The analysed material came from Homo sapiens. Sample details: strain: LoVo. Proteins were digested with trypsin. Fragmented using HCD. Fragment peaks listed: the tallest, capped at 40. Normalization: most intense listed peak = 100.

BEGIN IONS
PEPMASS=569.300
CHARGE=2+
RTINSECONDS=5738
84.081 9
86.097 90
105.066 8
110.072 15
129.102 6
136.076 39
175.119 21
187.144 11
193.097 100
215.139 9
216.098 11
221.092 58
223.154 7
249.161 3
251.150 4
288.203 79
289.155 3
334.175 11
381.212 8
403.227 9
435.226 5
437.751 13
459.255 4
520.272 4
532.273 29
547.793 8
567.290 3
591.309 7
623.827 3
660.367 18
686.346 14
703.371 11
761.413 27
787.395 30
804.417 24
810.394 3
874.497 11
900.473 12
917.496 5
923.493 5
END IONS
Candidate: (+43.01)-GYLTKEDLR
ID confidence: 0.75
Also possible: GYLTK(+43.01)EDLR, 0.20
Localization is not certain.
Species: Homo sapiens
Neutral mass: 1136.585 Da
Labelled peaks for the leading candidate: 86.097 = Imm-L/I, 288.203 = y2, 136.076 = Imm-Y, 532.273 = y4, 761.413 = y6, 175.119 = y1, 660.367 = y5, 437.751 = y7^2+, 874.497 = y7, 187.144 = internal-LT-CO, 84.081 = Imm-K-NH3, 215.139 = internal-LT, 403.227 = y3, 381.212 = y6^2+